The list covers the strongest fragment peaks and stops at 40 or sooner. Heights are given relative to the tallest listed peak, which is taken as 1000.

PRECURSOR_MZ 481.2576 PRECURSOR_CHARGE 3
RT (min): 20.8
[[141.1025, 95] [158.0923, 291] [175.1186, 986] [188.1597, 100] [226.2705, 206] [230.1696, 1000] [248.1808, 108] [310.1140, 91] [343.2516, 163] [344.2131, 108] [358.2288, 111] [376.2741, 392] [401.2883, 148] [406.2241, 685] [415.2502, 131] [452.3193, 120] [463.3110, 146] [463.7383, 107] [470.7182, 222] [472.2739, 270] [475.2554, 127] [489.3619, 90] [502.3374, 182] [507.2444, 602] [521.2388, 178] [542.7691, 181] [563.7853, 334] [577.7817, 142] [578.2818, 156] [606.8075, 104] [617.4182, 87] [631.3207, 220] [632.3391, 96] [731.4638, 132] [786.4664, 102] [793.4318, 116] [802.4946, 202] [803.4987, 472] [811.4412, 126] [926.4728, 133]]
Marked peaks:
175.1186 → y1
401.2883 → y3
502.3374 → y4
811.4412 → y6
406.2241 → y6++
926.4728 → y7
463.7383 → y7++
542.7691 → y9++
578.2818 → y10++
358.2288 → b2
415.2502 → b3
631.3207 → b5
470.7182 → b7++
521.2388 → b8++
577.7817 → b9++
158.0923 → y1-NH3
793.4318 → y6-H2O
475.2554 → prec-H2O+++
310.1140 → DH[+57.0215] internal
230.1696 → tag ion
Assignment: [+229.1629]-GAGTDDH[+57.0215]TLIR, 0.75; or something else, 0.25
Precursor neutral mass: 1440.751 Da

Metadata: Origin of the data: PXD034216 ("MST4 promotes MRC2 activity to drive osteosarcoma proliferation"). Sample species: Homo sapiens. Sample conditions: strain: SaOS-2; material: osteosarcoma cells; tmt mix: MST4 overexpression and empty vector control, three replicates each. The proteins were cleaved with trypsin. Instrument: Orbitrap Fusion (fragmentation by HCD).